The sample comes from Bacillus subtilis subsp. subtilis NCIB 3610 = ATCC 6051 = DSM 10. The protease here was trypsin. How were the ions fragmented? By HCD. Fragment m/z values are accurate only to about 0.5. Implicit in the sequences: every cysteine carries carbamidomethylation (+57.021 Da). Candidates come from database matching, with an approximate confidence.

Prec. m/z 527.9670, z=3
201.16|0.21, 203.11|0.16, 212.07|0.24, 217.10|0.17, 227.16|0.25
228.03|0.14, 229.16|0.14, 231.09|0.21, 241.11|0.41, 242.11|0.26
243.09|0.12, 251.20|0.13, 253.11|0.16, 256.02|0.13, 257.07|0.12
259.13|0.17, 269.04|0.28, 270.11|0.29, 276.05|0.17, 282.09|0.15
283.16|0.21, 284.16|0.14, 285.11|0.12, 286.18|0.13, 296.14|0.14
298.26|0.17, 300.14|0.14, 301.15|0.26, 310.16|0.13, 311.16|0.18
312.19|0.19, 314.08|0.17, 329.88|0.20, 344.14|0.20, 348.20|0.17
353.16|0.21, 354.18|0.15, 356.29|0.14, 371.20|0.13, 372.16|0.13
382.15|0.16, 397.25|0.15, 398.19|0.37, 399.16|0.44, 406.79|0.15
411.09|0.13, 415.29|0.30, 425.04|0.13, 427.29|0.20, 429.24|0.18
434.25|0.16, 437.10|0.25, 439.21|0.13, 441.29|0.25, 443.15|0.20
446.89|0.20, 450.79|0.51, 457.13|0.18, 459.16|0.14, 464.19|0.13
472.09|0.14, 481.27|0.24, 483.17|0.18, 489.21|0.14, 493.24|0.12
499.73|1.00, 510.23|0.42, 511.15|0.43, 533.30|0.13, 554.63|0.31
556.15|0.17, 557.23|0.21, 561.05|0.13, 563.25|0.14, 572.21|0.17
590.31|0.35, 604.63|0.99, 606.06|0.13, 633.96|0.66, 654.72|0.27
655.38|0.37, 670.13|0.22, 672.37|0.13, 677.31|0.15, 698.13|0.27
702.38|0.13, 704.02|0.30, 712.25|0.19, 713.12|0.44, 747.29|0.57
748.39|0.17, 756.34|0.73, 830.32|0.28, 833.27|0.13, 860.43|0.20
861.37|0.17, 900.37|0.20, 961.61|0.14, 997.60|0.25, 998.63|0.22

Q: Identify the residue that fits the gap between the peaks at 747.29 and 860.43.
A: Gap 113.14: leucine or isoleucine (L/I), residue mass 113.08.

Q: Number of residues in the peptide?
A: A total of 15 residues.

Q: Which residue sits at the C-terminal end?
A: K, that is, lysine.

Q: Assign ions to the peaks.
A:
434.25 → y4
533.30 → y5
747.29 → y7
860.43 → y8
997.60 → y9
499.73 → y9++
556.15 → y10++
604.63 → y11++
655.38 → y12++
756.34 → y14++
472.09 → b5
748.39 → y7 M+1

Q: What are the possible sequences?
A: ASDTPIHILTVSSIK, high

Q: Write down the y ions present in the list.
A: y4, y5, y7, y8, y9, y10, y11, y12 and y14.

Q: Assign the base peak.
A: The peak at m/z 499.73 is y9++: the last 9 residues (HILTVSSIK), charge 2+.

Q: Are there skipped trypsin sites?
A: The peptide contains none.